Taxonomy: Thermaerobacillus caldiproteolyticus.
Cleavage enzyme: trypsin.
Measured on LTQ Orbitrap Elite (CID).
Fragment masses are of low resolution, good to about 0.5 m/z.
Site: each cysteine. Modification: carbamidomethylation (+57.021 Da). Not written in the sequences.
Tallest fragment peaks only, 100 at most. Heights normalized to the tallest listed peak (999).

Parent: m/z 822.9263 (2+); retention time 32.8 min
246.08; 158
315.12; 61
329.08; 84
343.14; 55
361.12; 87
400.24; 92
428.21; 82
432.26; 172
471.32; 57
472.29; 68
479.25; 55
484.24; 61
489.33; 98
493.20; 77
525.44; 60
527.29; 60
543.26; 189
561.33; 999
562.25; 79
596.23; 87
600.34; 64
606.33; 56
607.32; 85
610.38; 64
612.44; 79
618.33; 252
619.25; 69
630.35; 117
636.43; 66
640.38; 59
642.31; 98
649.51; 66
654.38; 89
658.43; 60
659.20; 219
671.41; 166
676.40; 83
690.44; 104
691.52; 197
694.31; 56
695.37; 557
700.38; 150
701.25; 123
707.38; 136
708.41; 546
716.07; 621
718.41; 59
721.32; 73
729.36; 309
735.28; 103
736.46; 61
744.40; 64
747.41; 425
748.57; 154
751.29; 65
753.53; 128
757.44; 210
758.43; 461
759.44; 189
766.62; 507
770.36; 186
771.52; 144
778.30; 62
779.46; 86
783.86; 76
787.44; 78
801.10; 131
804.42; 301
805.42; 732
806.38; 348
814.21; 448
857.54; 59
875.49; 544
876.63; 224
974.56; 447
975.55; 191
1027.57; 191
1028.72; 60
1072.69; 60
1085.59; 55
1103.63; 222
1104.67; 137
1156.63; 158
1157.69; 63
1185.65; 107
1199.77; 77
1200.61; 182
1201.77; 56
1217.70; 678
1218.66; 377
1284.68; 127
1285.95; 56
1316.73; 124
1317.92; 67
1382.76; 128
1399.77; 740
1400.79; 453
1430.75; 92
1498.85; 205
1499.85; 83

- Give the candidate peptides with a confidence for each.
  1. ITNVNEVKEEQDVK - 99%

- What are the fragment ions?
  489.33 -> y4 | 618.33 -> y5 | 747.41 -> y6 | 875.49 -> y7 | 974.56 -> y8 | 1103.63 -> y9 | 1217.70 -> y10 | 1316.73 -> y11 | 1430.75 -> y12 | 716.07 -> y12(2+) | 766.62 -> y13(2+) | 428.21 -> b4 | 671.41 -> b6 | 770.36 -> b7 | 1027.57 -> b9 | 1156.63 -> b10 | 1284.68 -> b11 | 1399.77 -> b12 | 700.38 -> b12(2+) | 1498.85 -> b13 | 471.32 -> y4-H2O | 472.29 -> y4-NH3 | 729.36 -> y6-H2O | 857.54 -> y7-H2O | 1085.59 -> y9-H2O | 1199.77 -> y10-H2O | 1200.61 -> y10-NH3 | 757.44 -> y13-H2O(2+) | 525.44 -> b5-NH3 | 654.38 -> b6-NH3 | 753.53 -> b7-NH3 | 1382.76 -> b12-NH3 | 400.24 -> a4 | 814.21 -> precursor-H2O(2+) | 619.25 -> y5 isotope | 748.57 -> y6 isotope | 876.63 -> y7 isotope | 975.55 -> y8 isotope | 1028.72 -> b9 isotope | 1104.67 -> y9 isotope | 1157.69 -> b10 isotope | 1201.77 -> y10-NH3 isotope | 1218.66 -> y10 isotope | 1317.92 -> y11 isotope | 1400.79 -> b12 isotope | 1499.85 -> b13 isotope

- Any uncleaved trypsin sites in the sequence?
  1 skipped, after K8.

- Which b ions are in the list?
  b4, b6, b7, b9, b10, b11, b12 and b13.

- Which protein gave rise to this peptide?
  Putative Zn-dependent peptidase (HNR31_003375, A0A7V9Z9H2), residues 242 to 255.

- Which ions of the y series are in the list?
  y4, y5, y6, y7, y8, y9, y10, y11, y12 and y13.